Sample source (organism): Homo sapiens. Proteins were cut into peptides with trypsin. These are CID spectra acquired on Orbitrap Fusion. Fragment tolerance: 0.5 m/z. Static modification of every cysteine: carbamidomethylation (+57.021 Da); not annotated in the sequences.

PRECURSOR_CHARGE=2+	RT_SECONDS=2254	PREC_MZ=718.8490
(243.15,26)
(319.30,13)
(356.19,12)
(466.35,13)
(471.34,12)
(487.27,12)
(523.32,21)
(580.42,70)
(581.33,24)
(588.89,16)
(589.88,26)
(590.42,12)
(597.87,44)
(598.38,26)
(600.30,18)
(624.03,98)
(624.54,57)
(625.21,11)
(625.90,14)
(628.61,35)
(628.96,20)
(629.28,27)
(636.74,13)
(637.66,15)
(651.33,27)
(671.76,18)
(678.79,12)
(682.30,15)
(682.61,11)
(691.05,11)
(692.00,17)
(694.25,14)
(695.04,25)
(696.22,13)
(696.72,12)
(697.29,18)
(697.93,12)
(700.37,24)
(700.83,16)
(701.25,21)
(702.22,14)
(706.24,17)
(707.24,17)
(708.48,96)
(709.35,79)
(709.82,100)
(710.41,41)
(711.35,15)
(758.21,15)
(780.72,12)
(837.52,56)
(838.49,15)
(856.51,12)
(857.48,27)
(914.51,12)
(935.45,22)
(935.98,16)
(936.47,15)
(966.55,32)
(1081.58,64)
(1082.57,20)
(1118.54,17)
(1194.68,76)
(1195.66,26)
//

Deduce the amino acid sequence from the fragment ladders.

The precursor appears at m/z 718.8490 with charge 2+; its neutral mass is 1435.683 Da.

y series, C-terminal end first, starting from the mass of water plus a proton (19.018):
y 319.30: +300.28 = a gap, perhaps H + Y, or N + W
y 466.35: +147.05 = F
y 523.32: +56.97 = G
y 580.42: +57.10 = G
y 651.33: +70.91 = A
y 708.48: +57.15 = G
y 837.52: +129.04 = E
y 966.55: +129.03 = E
y 1081.58: +115.03 = D
y 1194.68: +113.10 = L/I
Step from the final y ion to the whole peptide (MH+): 242.01 = a gap, perhaps E + L/I, or K/Q + N

b ladder, starting at 1.007 for a proton, read from the N-terminus:
b2 243.15: +242.14 = a gap, perhaps E + L/I, or K/Q + N
b3 356.19: +113.04 = L/I
b4 471.34: +115.15 = D
b5 600.30: +128.96 = E
b 857.48: +257.18 = a gap, perhaps A + W, or C(+57.02) + P, or E + K/Q, or R + T
b 914.51: +57.03 = G
b 1118.54: +204.03 = a gap, perhaps F + G, or G + M(+15.99)
Going from the last b ion to the whole peptide (MH+ minus water): 300.14 = a gap, perhaps H + Y, or N + W

Result: [gap 242.14]LDEEGAGGF[gap 300.28], incomplete where a mass is shown. Mass does not tell L from I, so L stands for either.

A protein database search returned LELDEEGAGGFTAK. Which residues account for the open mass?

LE weighs 242.127, for the gap of 242.14.
TAK weighs 300.180, for the gap of 300.28.
Its calculated mass is 1435.683 Da, and the precursor gives 1435.683.

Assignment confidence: very high
Marked peaks: 709.82 [p-H2O++] | 708.48 [y8] | 1194.68 [y12] | 580.42 [y6] | 1081.58 [y11] | 837.52 [y9] | 597.87 [y12++] | 966.55 [y10] | 857.48 [b8] | 651.33 [y7] | 1195.66 [y12 M+1] | 243.15 [b2] | 581.33 [y6 M+1] | 523.32 [y5] | 1082.57 [y11 M+1] | 600.30 [b5] | 1118.54 [b11] | 838.49 [y9 M+1] | 319.30 [y3] | 466.35 [y4] | 914.51 [b9] | 356.19 [b3] | 471.34 [b4]